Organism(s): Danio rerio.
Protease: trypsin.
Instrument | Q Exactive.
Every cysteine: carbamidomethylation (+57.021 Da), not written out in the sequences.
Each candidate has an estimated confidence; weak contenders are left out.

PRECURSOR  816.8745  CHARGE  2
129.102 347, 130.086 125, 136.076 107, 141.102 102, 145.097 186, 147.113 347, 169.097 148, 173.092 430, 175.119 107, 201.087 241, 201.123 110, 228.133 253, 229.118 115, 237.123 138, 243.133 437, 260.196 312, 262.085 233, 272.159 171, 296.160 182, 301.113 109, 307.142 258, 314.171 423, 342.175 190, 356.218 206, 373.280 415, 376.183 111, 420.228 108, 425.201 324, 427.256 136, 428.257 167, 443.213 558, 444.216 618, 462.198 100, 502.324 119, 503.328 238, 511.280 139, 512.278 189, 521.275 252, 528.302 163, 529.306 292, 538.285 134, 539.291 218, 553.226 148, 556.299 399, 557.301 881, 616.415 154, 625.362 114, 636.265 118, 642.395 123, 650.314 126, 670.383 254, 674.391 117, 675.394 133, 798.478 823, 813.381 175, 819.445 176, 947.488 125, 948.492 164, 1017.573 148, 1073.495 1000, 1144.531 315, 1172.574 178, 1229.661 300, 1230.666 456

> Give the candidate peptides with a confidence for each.
LNNM[Oxidation]APYYETLCK, probability 99%

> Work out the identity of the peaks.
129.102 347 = y1-H2O, 130.086 125 = y1-NH3, 136.076 107 = immonium Y, 141.102 102 = n/a, 145.097 186 = n/a, 147.113 347 = y1, 169.097 148 = n/a, 173.092 430 = n/a, 175.119 107 = n/a, 201.087 241 = n/a, 201.123 110 = n/a, 228.133 253 = b2, 229.118 115 = n/a, 237.123 138 = n/a, 243.133 437 = n/a, 260.196 312 = n/a, 262.085 233 = n/a, 272.159 171 = n/a, 296.160 182 = n/a, 301.113 109 = n/a, 307.142 258 = y2, 314.171 423 = n/a, 342.175 190 = b3, 356.218 206 = n/a, 373.280 415 = n/a, 376.183 111 = n/a, 420.228 108 = y3, 425.201 324 = n/a, 427.256 136 = n/a, 428.257 167 = n/a, 443.213 558 = n/a, 444.216 618 = n/a, 462.198 100 = n/a, 502.324 119 = n/a, 503.328 238 = n/a, 511.280 139 = n/a, 512.278 189 = n/a, 521.275 252 = y4, 528.302 163 = n/a, 529.306 292 = n/a, 538.285 134 = n/a, 539.291 218 = n/a, 553.226 148 = int PYYE, 556.299 399 = n/a, 557.301 881 = n/a, 616.415 154 = n/a, 625.362 114 = n/a, 636.265 118 = n/a, 642.395 123 = n/a, 650.314 126 = y5, 670.383 254 = n/a, 674.391 117 = n/a, 675.394 133 = n/a, 798.478 823 = n/a, 813.381 175 = y6, 819.445 176 = n/a, 947.488 125 = n/a, 948.492 164 = n/a, 1017.573 148 = n/a, 1073.495 1000 = y8, 1144.531 315 = y9, 1172.574 178 = n/a, 1229.661 300 = n/a, 1230.666 456 = n/a

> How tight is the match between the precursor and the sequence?
The m/z should be 816.8735 in theory, so the error is +1.3 ppm.

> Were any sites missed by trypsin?
It has none.

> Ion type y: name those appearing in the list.
y1, y2, y3, y4, y5, y6, y8 and y9.

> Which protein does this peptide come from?
26S proteasome non-ATPase regulatory subunit 6 (psmd6, Q7ZWE5), residues 44 to 56.